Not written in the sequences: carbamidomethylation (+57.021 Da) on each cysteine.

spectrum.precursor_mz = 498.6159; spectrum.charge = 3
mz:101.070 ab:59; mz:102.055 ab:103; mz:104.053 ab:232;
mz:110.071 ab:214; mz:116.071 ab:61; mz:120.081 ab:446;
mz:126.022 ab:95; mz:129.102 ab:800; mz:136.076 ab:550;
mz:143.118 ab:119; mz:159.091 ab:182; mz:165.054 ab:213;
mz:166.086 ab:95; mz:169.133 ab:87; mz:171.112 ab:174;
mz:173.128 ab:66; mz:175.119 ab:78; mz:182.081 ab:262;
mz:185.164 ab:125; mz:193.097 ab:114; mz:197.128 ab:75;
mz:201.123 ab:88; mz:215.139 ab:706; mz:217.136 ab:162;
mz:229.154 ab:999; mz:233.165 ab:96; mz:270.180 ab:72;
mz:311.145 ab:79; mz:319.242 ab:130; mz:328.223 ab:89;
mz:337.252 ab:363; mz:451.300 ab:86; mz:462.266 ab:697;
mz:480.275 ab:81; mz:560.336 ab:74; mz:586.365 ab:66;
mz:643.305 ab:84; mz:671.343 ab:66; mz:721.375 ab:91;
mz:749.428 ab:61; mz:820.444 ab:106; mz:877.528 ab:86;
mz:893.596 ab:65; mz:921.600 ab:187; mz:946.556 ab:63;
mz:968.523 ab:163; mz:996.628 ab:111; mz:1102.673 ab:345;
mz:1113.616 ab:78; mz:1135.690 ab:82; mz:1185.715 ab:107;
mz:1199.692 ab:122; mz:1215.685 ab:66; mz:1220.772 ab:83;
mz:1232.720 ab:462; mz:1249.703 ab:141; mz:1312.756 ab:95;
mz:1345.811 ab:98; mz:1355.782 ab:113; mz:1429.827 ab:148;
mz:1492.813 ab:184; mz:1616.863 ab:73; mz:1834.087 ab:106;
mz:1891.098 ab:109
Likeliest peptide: MLM(ox)PKKNRIAIY
ID confidence: 75%
Alternatives: M(ox)LMPKKNRIAIY, 25%
Localization is not certain.
Neutral mass: 1492.826 Da
Marked peaks, taking the likeliest candidate: {"104.053": "Imm-M", "136.076": "Imm-Y", "182.081": "y1", "217.136": "a2", "749.428": "y6", "877.528": "y7", "1102.673": "y9", "1185.715": "y10-CH4SO", "1249.703": "y10", "1312.756": "b11"}

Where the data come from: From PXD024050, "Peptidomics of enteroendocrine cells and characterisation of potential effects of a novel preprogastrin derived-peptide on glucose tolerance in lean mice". In terms of species, the sample is from Mus musculus. These peptides were analyzed without prior protease digestion. Instrument of acquisition: Q Exactive.